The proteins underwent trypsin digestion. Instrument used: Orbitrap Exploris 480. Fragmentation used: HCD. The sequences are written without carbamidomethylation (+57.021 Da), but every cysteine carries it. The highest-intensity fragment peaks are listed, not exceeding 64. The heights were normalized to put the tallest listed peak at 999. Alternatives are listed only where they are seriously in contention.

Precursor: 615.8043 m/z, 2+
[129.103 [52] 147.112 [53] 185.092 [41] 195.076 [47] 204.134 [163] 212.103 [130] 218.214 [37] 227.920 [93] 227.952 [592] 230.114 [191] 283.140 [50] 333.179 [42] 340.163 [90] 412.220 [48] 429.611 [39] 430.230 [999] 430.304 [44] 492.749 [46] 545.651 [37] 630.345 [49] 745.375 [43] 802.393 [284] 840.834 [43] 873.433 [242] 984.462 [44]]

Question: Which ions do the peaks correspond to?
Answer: 147.11 [y1 +K], 204.13 [y2 +G], 333.18 [y3 +E], 430.23 [y4 +P], 630.35 [y6 +SI], 745.38 [y7 +D], 802.39 [y8 +G], 873.43 [y9 +A], 230.11 [b3 +GAT], 129.10 [y1-H2O], 412.22 [y4-H2O], 984.46 [y10-NH3], 212.10 [b3-H2O], 340.16 [b4-H2O]

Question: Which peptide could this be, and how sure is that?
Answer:
1) GATQAGDSIPEGK (secure)

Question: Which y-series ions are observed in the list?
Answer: y1, y2, y3, y4, y6, y7, y8 and y9.

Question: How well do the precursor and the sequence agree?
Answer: Expected m/z 615.8017; deviation +4.3 ppm.

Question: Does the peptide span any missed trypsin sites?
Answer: None present.